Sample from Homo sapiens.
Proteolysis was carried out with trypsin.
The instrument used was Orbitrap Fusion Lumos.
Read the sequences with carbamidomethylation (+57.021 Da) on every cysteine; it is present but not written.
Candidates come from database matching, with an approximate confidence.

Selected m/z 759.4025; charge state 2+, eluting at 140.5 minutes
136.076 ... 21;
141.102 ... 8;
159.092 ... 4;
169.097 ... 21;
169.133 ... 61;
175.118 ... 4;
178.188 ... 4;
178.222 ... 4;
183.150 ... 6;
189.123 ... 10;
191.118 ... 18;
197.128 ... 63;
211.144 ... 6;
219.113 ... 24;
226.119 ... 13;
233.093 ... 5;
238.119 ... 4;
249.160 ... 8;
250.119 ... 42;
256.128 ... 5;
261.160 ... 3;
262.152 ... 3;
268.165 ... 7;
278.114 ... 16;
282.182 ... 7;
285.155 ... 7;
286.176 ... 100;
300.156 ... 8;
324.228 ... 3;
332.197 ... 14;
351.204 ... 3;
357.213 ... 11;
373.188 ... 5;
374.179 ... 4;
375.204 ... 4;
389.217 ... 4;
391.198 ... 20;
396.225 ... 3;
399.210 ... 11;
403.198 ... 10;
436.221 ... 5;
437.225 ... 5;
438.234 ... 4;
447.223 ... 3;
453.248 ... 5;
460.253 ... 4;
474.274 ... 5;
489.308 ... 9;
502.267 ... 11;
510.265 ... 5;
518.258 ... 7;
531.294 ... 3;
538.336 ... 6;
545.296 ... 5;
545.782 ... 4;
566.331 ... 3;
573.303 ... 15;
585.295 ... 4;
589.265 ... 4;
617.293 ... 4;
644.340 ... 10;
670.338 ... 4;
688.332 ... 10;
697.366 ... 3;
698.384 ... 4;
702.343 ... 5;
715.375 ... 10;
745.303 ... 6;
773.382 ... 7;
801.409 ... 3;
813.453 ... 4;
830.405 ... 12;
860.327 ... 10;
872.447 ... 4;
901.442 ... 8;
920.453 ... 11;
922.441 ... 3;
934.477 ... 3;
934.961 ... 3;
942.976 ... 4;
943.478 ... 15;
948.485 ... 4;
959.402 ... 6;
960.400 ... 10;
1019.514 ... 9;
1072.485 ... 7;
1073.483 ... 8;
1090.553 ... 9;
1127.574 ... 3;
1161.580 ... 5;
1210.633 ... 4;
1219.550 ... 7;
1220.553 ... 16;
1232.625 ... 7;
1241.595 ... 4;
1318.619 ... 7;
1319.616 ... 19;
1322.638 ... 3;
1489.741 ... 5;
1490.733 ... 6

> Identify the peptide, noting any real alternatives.
1. AFLADPSAFVAAAPVA, probability 0.99

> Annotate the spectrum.
189.12: y2, 191.12: a2, 219.11: b2, 238.12: internal-PSA-H2O, 256.13: internal-PSA, 268.17: y3-H2O, 286.18: y3, 300.16: internal-LAD, 332.20: b3, 357.21: y4, 389.22: internal-AFVA, 403.20: internal-PSAF, 447.22: internal-FLAD, 502.27: internal-PSAFV, 518.26: b5, 573.30: internal-PSAFVA, 702.34: b7, 773.38: b8, 920.45: b9, 1019.51: b10, 1090.55: b11, 1161.58: b12, 1232.63: b13

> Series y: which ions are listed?
y2, y3 and y4.

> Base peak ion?
Ion y3 is the peak at m/z 286.176: the last 3 residues (PVA), charge 1+.

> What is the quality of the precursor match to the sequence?
-1.4 ppm, based on a calculated m/z of 759.4036.

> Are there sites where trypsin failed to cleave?
None were missed.